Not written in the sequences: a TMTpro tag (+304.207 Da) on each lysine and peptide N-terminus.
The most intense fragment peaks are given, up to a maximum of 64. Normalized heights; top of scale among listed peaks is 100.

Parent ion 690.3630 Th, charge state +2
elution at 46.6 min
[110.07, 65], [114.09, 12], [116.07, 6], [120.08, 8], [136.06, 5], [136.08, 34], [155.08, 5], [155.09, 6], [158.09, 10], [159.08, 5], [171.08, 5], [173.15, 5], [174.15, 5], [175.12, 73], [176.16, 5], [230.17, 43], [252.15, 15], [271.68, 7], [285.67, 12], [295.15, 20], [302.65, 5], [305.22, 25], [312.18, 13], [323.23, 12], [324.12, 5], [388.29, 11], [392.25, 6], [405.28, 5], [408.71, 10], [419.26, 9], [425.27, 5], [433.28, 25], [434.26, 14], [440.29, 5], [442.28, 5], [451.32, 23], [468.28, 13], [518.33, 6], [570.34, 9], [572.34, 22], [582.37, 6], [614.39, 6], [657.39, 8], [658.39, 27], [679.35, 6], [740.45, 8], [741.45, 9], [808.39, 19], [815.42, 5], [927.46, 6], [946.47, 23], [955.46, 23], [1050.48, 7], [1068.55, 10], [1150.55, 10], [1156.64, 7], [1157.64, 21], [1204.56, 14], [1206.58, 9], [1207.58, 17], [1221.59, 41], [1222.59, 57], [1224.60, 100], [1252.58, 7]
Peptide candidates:
#1 EMNEFIHR - 99%
Elemental formula: C54[13C]7H95N15[15N]2O17S | Error: +9.2 ppm | Bond coverage: 7 of 7 | Species: Mus musculus | Precursor neutral mass: 1378.711 Da | Residues the ladder does not order: none
Annotated peaks: 110.07 -> immonium H, 120.08 -> immonium F, 158.09 -> y1-NH3, 175.12 -> y1, 295.15 -> y2-NH3, 305.22 -> tag ion, 312.18 -> y2, 425.27 -> y3, 434.26 -> b1, 572.34 -> y4, 679.35 -> b3, 808.39 -> b4, 815.42 -> y6, 946.47 -> y7, 955.46 -> b5, 1068.55 -> b6

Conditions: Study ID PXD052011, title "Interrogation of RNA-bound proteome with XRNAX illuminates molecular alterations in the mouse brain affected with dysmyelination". The sample originates from Mus musculus. Recorded for this sample: material: whole brain. Digestion was done with trypsin. Recorded with HCD fragmentation (instrument: Q Exactive HF-X).